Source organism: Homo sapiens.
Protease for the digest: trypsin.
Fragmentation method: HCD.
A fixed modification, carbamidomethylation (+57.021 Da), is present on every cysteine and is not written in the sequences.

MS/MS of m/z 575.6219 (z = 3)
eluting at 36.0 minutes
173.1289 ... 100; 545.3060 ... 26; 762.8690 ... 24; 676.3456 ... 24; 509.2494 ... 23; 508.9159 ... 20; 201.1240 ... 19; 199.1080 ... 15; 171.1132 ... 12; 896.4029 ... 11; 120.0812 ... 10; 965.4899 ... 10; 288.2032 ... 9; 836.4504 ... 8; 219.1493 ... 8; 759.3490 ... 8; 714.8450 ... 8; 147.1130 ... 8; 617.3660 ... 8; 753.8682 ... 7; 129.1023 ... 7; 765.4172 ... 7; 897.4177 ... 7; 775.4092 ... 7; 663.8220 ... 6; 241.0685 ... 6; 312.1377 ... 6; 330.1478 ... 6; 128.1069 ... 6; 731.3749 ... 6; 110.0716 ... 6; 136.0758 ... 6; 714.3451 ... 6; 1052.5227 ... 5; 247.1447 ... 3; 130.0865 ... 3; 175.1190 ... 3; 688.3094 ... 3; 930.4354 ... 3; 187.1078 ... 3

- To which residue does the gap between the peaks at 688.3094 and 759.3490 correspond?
  Delta = 71.0396; match: alanine (A) (residue mass 71.0371).

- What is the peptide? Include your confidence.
  SIPTMLSVHAEQM(+15.99)HK, near certain

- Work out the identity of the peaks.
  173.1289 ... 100 a2+; 545.3060 ... 26 none; 762.8690 ... 24 y13++; 676.3456 ... 24 none; 509.2494 ... 23 y13+++ 13C; 508.9159 ... 20 y13+++; 201.1240 ... 19 b2+; 199.1080 ... 15 int(PT); 171.1132 ... 12 int(PT-CO); 896.4029 ... 11 y7+; 120.0812 ... 10 none; 965.4899 ... 10 none; 288.2032 ... 9 none; 836.4504 ... 8 none; 219.1493 ... 8 none; 759.3490 ... 8 y6+; 714.8450 ... 8 y12++ 13C; 147.1130 ... 8 y1+; 617.3660 ... 8 none; 753.8682 ... 7 y13-H2O++; 129.1023 ... 7 y1-H2O+; 765.4172 ... 7 none; 897.4177 ... 7 none; 775.4092 ... 7 none; 663.8220 ... 6 y11++; 241.0685 ... 6 none; 312.1377 ... 6 int(PTM-H2O); 330.1478 ... 6 int(PTM); 128.1069 ... 6 none; 731.3749 ... 6 none; 110.0716 ... 6 imm(H); 136.0758 ... 6 none; 714.3451 ... 6 y12++; 1052.5227 ... 5 none; 247.1447 ... 3 none; 130.0865 ... 3 y1-NH3+; 175.1190 ... 3 none; 688.3094 ... 3 y5+; 930.4354 ... 3 none; 187.1078 ... 3 int(SV)